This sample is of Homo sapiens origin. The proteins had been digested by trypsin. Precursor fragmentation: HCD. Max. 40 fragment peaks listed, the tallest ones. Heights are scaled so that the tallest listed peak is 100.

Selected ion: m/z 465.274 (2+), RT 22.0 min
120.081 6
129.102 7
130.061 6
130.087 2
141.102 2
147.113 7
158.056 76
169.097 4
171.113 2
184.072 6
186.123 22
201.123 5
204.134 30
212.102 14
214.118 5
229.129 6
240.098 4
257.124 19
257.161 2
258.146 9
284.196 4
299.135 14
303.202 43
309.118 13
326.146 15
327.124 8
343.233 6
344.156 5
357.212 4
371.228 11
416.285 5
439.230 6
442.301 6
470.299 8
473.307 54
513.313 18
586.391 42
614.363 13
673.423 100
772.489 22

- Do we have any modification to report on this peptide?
  Yes. The peptide carries the following: carbamylation on the N-terminus.

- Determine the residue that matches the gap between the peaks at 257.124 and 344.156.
  Between the peaks lies a gap of 87.032, matching serine (S), for which the residue mass is 87.032.

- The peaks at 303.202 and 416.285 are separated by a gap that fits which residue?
  Peak-to-peak difference 113.083; matches leucine or isoleucine (L/I), residue mass 113.084.

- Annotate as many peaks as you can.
  147.113  y1 +K
204.134  y2 +G
303.202  y3 +V
416.285  y4 +I
473.307  y5 +G
586.391  y6 +I
673.423  y7 +S
772.489  y8 +V
158.056  b1 +[Carbamyl]-N
257.124  b2 +V
344.156  b3 +S
129.102  y1-H2O
130.087  y1-NH3
186.123  y2-H2O
240.098  b2-NH3
326.146  b3-H2O
439.230  b4-H2O
130.061  a1
229.129  a2
171.113  int IG
201.123  int SI
258.146  int SIG
284.196  int IGI
357.212  int VSIG
371.228  int SIGI

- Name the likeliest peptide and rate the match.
  #1 [Carbamyl]-NVSIGIVGK (confidence 0.99)

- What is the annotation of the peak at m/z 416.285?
  It is y4 at m/z 416.285: the last 4 residues (IVGK), charge 1+.

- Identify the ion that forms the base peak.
  The annotation at m/z 673.423 is y7, which stands for the last 7 residues (SIGIVGK), charge 1+.

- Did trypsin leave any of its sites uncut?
  Zero.

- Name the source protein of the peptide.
  Proteasome subunit alpha type-1 (PSMA1, P25786), residues 209 to 217.